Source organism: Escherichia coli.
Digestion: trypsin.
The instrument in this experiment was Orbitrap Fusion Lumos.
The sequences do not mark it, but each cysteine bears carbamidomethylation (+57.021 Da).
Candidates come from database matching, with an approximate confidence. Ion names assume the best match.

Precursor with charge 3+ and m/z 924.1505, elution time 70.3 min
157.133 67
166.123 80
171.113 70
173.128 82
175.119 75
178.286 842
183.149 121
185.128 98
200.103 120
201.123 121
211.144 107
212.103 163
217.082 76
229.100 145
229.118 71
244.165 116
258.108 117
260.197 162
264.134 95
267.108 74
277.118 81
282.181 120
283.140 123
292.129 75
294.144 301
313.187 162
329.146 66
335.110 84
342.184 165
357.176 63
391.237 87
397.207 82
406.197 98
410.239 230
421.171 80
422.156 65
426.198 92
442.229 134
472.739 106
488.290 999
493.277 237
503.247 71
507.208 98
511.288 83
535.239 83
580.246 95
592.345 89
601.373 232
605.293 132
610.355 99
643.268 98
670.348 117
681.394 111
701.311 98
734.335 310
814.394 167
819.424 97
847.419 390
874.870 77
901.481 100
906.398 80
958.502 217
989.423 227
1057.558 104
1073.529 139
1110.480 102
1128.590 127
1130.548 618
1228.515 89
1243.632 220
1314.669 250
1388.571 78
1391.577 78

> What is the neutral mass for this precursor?
2769.430 Da, obtained as 3 × (m/z − 1.00728).

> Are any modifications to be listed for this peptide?
Modifications to report: none.

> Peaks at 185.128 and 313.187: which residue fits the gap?
Here the gap is 128.059, a match for glutamine (Q) with its residue mass of 128.059.

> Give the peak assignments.
260.197 y(2) +IK | 391.237 y(3) +M | 488.290 y(4) +P | 601.373 y(5) +L | 901.481 y(8) +AND | 958.502 y(9) +G | 1073.529 y(10) +D | 1130.548 y(11) +G | 1243.632 y(12) +I | 1314.669 y(13) +A | 185.128 b(2) +LA | 313.187 b(3) +Q | 442.229 b(4) +E | 605.293 b(5) +Y | 734.335 b(6) +E | 847.419 b(7) +I | 1057.558 b(9) +PL | 1128.590 b(10) +A | 157.133 a(2) | 819.424 a(7) | 171.113 int(VA) | 173.128 int(TV-CO) | 183.149 int(IP-CO) | 200.103 int(AQ) | 201.123 int(TV) | 211.144 int(IP) | 229.100 int(PM) | 229.118 int(DL) | 258.108 int(QE) | 282.181 int(PLA) | 329.146 int(AQE) | 342.184 int(LPM) | 357.176 int(AIGD) | 406.197 int(YEI) | 410.239 int(PLAQ) | 421.171 int(QEY) | 422.156 int(EYE) | 503.247 int(YEIP) | 511.288 int(PLAQT) | 535.239 int(EYEI) | 610.355 int(PLAQTV)

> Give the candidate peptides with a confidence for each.
LAQEYEIPLAQTVAIGDGANDLPMIK
Chance of being right: 99%

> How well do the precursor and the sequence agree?
Calculated m/z: 924.1492; error: +1.4 ppm.